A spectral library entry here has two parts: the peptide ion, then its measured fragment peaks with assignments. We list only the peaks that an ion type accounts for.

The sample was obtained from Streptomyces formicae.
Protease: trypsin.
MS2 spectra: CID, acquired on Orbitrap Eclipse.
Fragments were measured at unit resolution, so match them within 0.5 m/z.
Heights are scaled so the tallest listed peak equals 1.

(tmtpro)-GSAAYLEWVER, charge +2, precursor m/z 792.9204
[1411.75, 0.07] = b10 isotope
[1410.74, 0.47] = b10
[1281.68, 0.19] = b9
[1223.61, 0.13] = y10
[1182.58, 0.25] = b8
[1136.53, 0.14] = y9
[1065.56, 0.15] = y8
[997.43, 0.10] = b7 isotope
[996.52, 1.00] = b7
[994.49, 0.11] = y7
[867.45, 0.20] = b6
[839.45, 0.06] = a6
[831.37, 0.07] = y6
[783.97, 0.38] = prec-H2O(2+)
[754.41, 0.26] = b5
[718.36, 0.09] = y5
[591.37, 0.25] = b4
[590.37, 0.07] = y4 isotope
[589.30, 0.66] = y4
[572.28, 0.08] = y4-NH3
[520.28, 0.10] = b3
[449.22, 0.12] = b2
[403.19, 0.07] = y3
[362.23, 0.07] = b1
Posterior probability: 99%

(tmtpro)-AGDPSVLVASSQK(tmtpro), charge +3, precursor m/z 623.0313
[1043.57, 0.09] = b8
[944.44, 0.09] = b7
[831.34, 0.07] = b6
[824.50, 0.12] = y5
[806.44, 0.07] = y5-H2O
[753.41, 0.24] = y4
[708.84, 0.11] = b12(2+) or y11-H2O(2+)
[699.78, 0.06] = b12-H2O(2+)
[666.41, 0.22] = y3
[644.89, 0.08] = b11(2+)
[612.00, 0.15] = y9(2+)
[601.29, 0.36] = b10(2+)
[592.43, 0.25] = b10-H2O(2+)
[580.36, 0.13] = y2 isotope
[579.40, 0.53] = y2
[557.79, 1.00] = b9(2+)
[548.33, 0.10] = b3
[522.32, 0.85] = b8(2+)
[472.73, 0.35] = b7(2+)
[452.20, 0.15] = y1 isotope
[451.30, 0.92] = y1
[407.21, 0.07] = b6-H2O(2+)
Posterior probability: 99%